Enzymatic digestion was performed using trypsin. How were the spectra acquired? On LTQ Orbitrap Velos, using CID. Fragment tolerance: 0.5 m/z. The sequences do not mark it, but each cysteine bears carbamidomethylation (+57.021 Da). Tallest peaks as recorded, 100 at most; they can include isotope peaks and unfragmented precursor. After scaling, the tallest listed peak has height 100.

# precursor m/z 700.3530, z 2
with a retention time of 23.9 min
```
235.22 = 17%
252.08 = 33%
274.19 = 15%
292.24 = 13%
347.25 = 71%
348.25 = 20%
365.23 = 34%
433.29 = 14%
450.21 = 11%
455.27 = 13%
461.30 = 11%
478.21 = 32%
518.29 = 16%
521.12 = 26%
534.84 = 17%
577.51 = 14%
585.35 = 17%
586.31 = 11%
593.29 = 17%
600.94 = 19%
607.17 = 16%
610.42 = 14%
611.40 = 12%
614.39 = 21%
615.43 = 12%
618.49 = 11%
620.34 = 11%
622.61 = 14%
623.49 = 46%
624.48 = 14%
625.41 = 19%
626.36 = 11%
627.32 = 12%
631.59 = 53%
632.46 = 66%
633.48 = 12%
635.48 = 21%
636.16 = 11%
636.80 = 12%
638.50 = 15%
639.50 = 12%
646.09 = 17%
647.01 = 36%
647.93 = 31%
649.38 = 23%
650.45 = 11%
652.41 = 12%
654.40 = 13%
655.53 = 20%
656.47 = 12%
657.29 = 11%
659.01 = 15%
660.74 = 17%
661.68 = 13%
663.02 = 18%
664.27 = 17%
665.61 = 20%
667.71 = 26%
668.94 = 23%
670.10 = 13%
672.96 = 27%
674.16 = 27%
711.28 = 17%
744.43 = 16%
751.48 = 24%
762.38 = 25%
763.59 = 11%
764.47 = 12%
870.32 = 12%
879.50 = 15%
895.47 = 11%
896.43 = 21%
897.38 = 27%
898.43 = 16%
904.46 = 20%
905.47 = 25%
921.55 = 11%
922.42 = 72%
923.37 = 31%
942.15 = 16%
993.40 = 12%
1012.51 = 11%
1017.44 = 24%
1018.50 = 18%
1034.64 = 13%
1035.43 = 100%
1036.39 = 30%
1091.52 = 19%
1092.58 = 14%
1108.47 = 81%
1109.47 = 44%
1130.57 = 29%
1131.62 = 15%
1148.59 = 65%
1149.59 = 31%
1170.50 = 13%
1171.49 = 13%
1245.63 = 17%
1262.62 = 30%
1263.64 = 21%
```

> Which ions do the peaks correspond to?
292.24 (y2+); 521.12 (y4+); 649.38 (y5+); 762.38 (y6+); 922.42 (y7+); 1035.43 (y8+); 518.29 (y8++); 1148.59 (y9+); 1262.62 (y10+); 252.08 (b2+); 365.23 (b3+); 478.21 (b4+); 879.50 (b7+); 993.40 (b8+); 1108.47 (b9+); 623.49 (b10++); 274.19 (y2-H2O+); 1017.44 (y8-H2O+); 1130.57 (y9-H2O+); 347.25 (b3-H2O+); 461.30 (b4-NH3+); 450.21 (a4+); 1245.63 (b10+ or y10-NH3+); 650.45 (y5+ 13C); 923.37 (y7+ 13C); 1036.39 (y8+ 13C); 1109.47 (b9+ 13C); 1131.62 (y9-H2O+ 13C); 1149.59 (y9+ 13C); 1263.64 (y10+ 13C)

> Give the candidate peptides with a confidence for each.
  HNIICLQNDHK[+8.0142] | very high, 99%

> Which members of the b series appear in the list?
b2, b3, b4, b7, b8, b9 and b10.